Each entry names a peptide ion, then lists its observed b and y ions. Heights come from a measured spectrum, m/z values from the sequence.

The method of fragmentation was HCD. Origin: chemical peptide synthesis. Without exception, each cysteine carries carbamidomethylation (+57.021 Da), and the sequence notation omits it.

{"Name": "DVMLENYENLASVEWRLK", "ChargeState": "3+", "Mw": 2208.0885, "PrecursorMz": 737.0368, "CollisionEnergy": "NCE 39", "peaks": {"147.113": [21, "y1"], "215.103": [100, "b2"], "260.197": [8, "y2"], "346.143": [27, "b3"], "416.298": [11, "y3"], "602.377": [52, "y4"], "731.420": [30, "y5"], "754.399": [7, "y12^2"], "811.420": [5, "y13^2"], "830.488": [27, "y6"], "917.520": [80, "y7"], "988.557": [81, "y8"], "1101.641": [18, "y9"], "1215.684": [37, "y10"], "1344.727": [29, "y11"], "1507.790": [8, "y12"]}}

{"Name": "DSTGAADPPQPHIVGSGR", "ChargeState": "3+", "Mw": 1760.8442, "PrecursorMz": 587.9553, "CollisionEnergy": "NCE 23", "peaks": {"203.066": [2, "b2"], "232.140": [1, "y2"], "304.114": [1, "b3"], "319.172": [1, "y3"], "361.135": [2, "b4"], "363.206": [1, "y7^2"], "376.194": [1, "y4"], "411.733": [1, "y8^2"], "432.173": [7, "b5"], "475.762": [1, "y9^2"], "503.210": [4, "b6"], "524.288": [3, "y10^2"], "572.815": [100, "y11^2"], "618.237": [5, "b7"], "630.328": [15, "y12^2"], "665.847": [19, "y13^2"], "701.365": [9, "y14^2"], "729.876": [17, "y15^2"], "780.400": [3, "y16^2"], "822.458": [2, "y8"], "940.401": [1, "b10"], "950.517": [1, "y9"], "1047.569": [1, "y10"], "1144.622": [1, "y11"]}}

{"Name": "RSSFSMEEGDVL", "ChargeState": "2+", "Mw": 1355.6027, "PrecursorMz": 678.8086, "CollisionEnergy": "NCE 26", "peaks": {"132.102": [7, "y1"], "231.170": [15, "y2"], "331.172": [2, "b3"], "413.182": [5, "b7^2"], "477.703": [10, "b8^2"], "478.241": [7, "b4"], "506.214": [5, "b9^2"], "532.261": [3, "y5"], "563.727": [18, "b10^2"], "565.273": [11, "b5"], "613.261": [2, "b11^2"], "696.313": [23, "b6"], "825.356": [33, "b7"], "954.399": [12, "b8"], "1011.420": [6, "b9"], "1126.447": [100, "b10"], "1225.515": [13, "b11"]}}

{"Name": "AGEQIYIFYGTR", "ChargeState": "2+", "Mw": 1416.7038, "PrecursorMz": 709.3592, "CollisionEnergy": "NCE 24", "peaks": {"129.066": [5, "b2"], "175.119": [2, "y1"], "258.108": [22, "b3"], "276.167": [2, "y2"], "333.188": [15, "y3"], "386.167": [35, "b4"], "460.237": [1, "y7^2"], "496.251": [19, "y4"], "499.251": [26, "b5"], "516.779": [1, "y8^2"], "580.809": [4, "y9^2"], "643.320": [47, "y5"], "662.314": [13, "b6"], "673.841": [1, "y11^2"], "756.404": [39, "y6"], "775.398": [7, "b7"], "919.467": [100, "y7"], "922.467": [3, "b8"], "1032.551": [31, "y8"], "1085.530": [2, "b9"], "1142.552": [1, "b10"], "1160.610": [6, "y9"], "1243.599": [1, "b11"], "1289.652": [1, "y10"], "1346.674": [1, "y11"]}}

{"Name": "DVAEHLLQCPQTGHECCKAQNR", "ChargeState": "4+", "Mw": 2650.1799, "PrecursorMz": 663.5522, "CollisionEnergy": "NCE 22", "peaks": {"175.119": [2, "y1"], "215.103": [20, "b2"], "244.632": [2, "y4^2"], "286.140": [6, "b3"], "415.182": [2, "b4"], "453.738": [21, "b8^2"], "468.711": [3, "y7^2"], "488.258": [8, "y4"], "529.237": [70, "y13^3"], "533.232": [5, "y8^2"], "533.753": [30, "b9^2"], "552.241": [5, "b5"], "582.580": [26, "y14^3"], "601.761": [8, "y9^2"], "625.267": [12, "y15^3"], "625.942": [8, "b16^3"], "630.272": [25, "y10^2"], "646.309": [33, "b11^2"], "662.961": [14, "y16^3"], "665.325": [15, "b6"], "680.796": [34, "y11^2"], "696.832": [7, "b12^2"], "700.656": [5, "y17^3"], "744.825": [8, "y12^2"], "746.342": [20, "y18^3"], "778.409": [17, "b7"], "789.356": [6, "y19^3"], "793.352": [100, "y13^2"], "813.035": [46, "y20^3"], "873.367": [19, "y14^2"], "906.468": [24, "b8"], "1066.499": [16, "b9"]}}

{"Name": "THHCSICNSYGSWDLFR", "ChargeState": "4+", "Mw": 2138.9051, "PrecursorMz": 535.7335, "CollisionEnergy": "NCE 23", "peaks": {"175.119": [7, "y1"], "218.139": [3, "y3^2"], "239.114": [3, "b2"], "275.653": [3, "y4^2"], "312.121": [1, "b5^2"], "322.187": [27, "y2"], "366.480": [13, "b9^3"], "368.692": [16, "y5^2"], "376.173": [3, "b3"], "412.208": [8, "y6^2"], "420.834": [1, "b10^3"], "435.271": [39, "y3"], "439.841": [4, "b11^3"], "440.719": [1, "y7^2"], "448.679": [11, "b7^2"], "468.852": [3, "b12^3"], "505.700": [22, "b8^2"], "522.251": [1, "y8^2"], "530.879": [2, "b13^3"], "549.216": [88, "b9^2"], "550.298": [100, "y4"], "623.235": [4, "b5"], "630.748": [14, "b10^2"], "659.259": [53, "b11^2"], "702.775": [46, "b12^2"], "736.378": [32, "y5"], "823.410": [13, "y6"], "853.328": [12, "b14^2"], "880.431": [43, "y7"], "896.350": [3, "b7"], "1010.393": [1, "b8"], "1043.495": [3, "y8"], "1097.425": [1, "b9"]}}

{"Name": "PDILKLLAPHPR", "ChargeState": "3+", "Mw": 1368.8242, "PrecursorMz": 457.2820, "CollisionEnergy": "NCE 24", "peaks": {"175.119": [10, "y1"], "213.087": [45, "b2"], "253.645": [66, "y4^2"], "272.172": [16, "y2"], "289.164": [14, "y5^2"], "326.171": [39, "b3"], "340.721": [8, "b6^2"], "345.706": [8, "y6^2"], "397.263": [9, "b7^2"], "402.248": [8, "y7^2"], "409.231": [10, "y3"], "432.781": [17, "b8^2"], "439.255": [23, "b4"], "466.295": [20, "y8^2"], "506.283": [100, "y4"], "522.837": [26, "y9^2"], "567.350": [9, "b5"], "577.320": [42, "y5"], "579.380": [35, "y10^2"], "636.893": [52, "y11^2"], "680.434": [10, "b6"], "690.405": [12, "y6"], "864.555": [19, "b8"]}}

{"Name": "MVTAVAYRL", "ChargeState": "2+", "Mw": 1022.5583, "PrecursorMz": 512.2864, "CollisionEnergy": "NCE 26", "peaks": {"132.102": [1, "y1"], "231.116": [31, "b2"], "288.203": [2, "y2"], "311.190": [2, "y5^2"], "332.164": [9, "b3"], "346.708": [1, "y6^2"], "397.232": [4, "y7^2"], "403.201": [7, "b4"], "446.739": [1, "b8^2"], "451.266": [9, "y3"], "502.269": [2, "b5"], "522.303": [30, "y4"], "573.307": [1, "b6"], "621.372": [32, "y5"], "692.409": [23, "y6"], "793.457": [100, "y7"], "892.525": [8, "y8"]}}

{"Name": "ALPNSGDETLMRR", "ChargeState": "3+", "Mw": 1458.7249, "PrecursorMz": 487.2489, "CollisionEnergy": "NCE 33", "peaks": {"175.119": [9, "y1"], "185.128": [8, "b2"], "331.220": [1, "y2"], "338.700": [4, "y5^2"], "403.221": [18, "y6^2"], "460.735": [2, "y7^2"], "462.261": [1, "y3"], "489.245": [7, "y8^2"], "532.761": [32, "y9^2"], "589.783": [63, "y10^2"], "638.309": [100, "y11^2"], "643.314": [1, "b12^2"], "676.392": [1, "y5"], "694.851": [1, "y12^2"], "805.435": [2, "y6"], "977.483": [1, "y8"], "1064.515": [1, "y9"]}}

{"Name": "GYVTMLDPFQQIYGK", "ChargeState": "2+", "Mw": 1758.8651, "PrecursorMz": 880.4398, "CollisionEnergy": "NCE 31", "peaks": {"147.113": [6, "y1"], "204.134": [25, "y2"], "221.092": [54, "b2"], "320.160": [25, "b3"], "367.198": [34, "y3"], "421.208": [27, "b4"], "480.282": [15, "y4"], "490.764": [6, "y8^2"], "552.249": [8, "b5"], "608.340": [16, "y5"], "665.333": [4, "b6"], "736.399": [9, "y6"], "780.360": [2, "b7"], "883.467": [6, "y7"], "980.520": [100, "y8"], "1024.481": [1, "b9"], "1095.547": [41, "y9"], "1208.631": [27, "y10"], "1280.598": [1, "b11"], "1339.672": [11, "y11"], "1440.719": [12, "y12"]}}

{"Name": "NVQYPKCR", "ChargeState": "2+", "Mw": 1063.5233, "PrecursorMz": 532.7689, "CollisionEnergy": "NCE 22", "peaks": {"175.119": [11, "y1"], "214.119": [43, "b2"], "335.150": [8, "y2"], "342.177": [55, "b3"], "426.213": [100, "y6^2"], "475.747": [30, "y7^2"], "505.241": [41, "b4"], "560.297": [98, "y4"], "723.361": [87, "y5"], "851.419": [90, "y6"]}}